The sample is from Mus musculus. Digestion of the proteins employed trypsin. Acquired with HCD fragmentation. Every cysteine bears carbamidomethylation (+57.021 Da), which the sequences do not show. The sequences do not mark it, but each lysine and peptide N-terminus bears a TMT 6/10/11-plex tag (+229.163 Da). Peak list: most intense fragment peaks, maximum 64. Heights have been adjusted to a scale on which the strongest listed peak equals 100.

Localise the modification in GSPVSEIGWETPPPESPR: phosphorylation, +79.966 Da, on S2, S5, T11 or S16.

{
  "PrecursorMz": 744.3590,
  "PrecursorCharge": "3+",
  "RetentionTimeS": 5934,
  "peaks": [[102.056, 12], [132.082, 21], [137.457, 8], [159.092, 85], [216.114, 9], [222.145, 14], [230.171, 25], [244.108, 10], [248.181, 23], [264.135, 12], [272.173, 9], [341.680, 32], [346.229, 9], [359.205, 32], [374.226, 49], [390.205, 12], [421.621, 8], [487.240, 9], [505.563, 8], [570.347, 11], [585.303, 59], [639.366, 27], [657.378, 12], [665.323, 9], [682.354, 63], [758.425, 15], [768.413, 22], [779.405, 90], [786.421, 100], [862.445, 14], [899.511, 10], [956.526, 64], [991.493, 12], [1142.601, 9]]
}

Evidence: y5 at 585.303, y6 at 682.354 and y7 at 779.405. Fits T11. Does not fit S16. Checked against b5 at 657.378, b6 at 786.421 and b8 at 956.526: T11 fits, no fit for S5. Fits T11, not S2: b2 at 374.226, b6 at 786.421 and b8 at 956.526. Result: site T11, GSPVSEIGWET(+79.97)PPPESPR.

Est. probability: 99%
Fragment annotation: immonium E at 102.056, immonium W at 159.092, int. GW-CO at 216.114, tag ion at 230.171, int. GW at 244.108, y2 at 272.173, y6(2+) at 341.680, a2 at 346.229, y3 at 359.205, b2 at 374.226, y7(2+) at 390.205, b4 at 570.347, y5 at 585.303, b5-H2O at 639.366, b5 at 657.378, y6-NH3 at 665.323, y6 at 682.354, a6 at 758.425, b6-H2O at 768.413, y7 at 779.405, b6 at 786.421, y8-H3PO4 at 862.445, b7 at 899.511, b8 at 956.526, y9-H3PO4 at 991.493, b9 at 1142.601